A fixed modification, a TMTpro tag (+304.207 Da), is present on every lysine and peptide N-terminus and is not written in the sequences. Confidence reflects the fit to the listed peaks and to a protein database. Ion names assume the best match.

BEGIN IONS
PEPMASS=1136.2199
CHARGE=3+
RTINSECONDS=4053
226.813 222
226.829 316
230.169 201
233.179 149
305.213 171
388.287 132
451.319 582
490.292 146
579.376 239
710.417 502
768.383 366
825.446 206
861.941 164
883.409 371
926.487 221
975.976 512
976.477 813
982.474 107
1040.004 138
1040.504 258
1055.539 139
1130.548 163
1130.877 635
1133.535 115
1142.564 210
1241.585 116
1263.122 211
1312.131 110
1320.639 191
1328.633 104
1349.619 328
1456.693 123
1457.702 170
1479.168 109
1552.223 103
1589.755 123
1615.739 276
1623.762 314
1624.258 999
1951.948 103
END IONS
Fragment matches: 451.32 -> y1 +K, 579.38 -> y2 +Q, 710.42 -> y3 +M, 825.45 -> y4 +D, 926.49 -> y5 +T, 1055.54 -> y6 +E, 1142.56 -> y7 +S, 1328.63 -> y8 +W, 1456.69 -> y9 +Q, 490.29 -> b2 +GQ, 768.38 -> b4 +YD, 883.41 -> b5 +D, 982.47 -> b6 +V, 975.98 -> b14²⁺, 1040.00 -> b15²⁺ +Q, 1130.55 -> p-NH3³⁺, 305.21 -> intact tag, 976.48 -> b14²⁺ iso1, 1040.50 -> b15²⁺ iso1, 1130.88 -> p-NH3³⁺ iso1, 1457.70 -> y9 iso1
Plausible peptides:
1. GQYDDVNRENLLNDQWSETDMQK	99%
Mods: only the fixed ones
Protein: Penicillin-binding protein activator LpoB (Bd0220, Q6MR79)
Position in protein: 50-72
Order not fixed by the main ion series: G1-Q2, Y3-D4, N7-D14

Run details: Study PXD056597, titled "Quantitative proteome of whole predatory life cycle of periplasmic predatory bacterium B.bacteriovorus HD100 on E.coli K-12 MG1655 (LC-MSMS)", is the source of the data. Material from Bdellovibrio bacteriovorus HD100 was analysed. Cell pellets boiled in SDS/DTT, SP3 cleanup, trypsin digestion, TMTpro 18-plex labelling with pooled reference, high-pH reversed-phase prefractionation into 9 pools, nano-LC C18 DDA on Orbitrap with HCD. Sample details: strain: HD100 and K-12 MG1655; material: cell pellet; genotype: wild type; medium: Ca/HEPES buffer. Proteins were subjected to digestion with trypsin. Instrument = Orbitrap Fusion Lumos.